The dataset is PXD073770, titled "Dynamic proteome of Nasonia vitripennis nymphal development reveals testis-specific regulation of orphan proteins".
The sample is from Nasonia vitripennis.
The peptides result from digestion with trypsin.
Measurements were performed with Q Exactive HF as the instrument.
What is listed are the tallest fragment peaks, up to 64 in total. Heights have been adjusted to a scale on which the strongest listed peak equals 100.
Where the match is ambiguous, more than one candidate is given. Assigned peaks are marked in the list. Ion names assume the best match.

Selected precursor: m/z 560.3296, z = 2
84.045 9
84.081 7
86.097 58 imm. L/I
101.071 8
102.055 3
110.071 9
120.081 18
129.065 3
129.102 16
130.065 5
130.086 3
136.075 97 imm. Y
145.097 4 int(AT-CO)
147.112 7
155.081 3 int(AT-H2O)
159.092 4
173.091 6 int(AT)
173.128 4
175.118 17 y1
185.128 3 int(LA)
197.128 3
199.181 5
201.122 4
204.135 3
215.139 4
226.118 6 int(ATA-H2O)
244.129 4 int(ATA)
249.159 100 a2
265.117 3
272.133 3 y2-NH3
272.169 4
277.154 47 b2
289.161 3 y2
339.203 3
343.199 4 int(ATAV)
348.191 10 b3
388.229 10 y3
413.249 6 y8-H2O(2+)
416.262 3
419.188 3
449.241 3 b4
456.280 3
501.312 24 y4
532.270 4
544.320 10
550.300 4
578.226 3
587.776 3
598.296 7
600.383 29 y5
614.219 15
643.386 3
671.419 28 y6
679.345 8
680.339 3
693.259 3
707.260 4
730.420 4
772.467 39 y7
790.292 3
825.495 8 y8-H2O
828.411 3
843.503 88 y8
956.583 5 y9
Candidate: YLATAVIVNR (99%)
Modifications: none | Molecular formula: C51H86N14O14 | Monoisotopic mass: 1118.6448 Da | Error: -0.1 ppm | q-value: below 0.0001 | Protein: Eukaryotic translation initiation factor 3 subunit E (A0A7M7G5Q9) | Residues: 259-268 | Protein's organism: Nasonia vitripennis | Neutral mass: 1118.645 Da | Residues the ladder does not order: none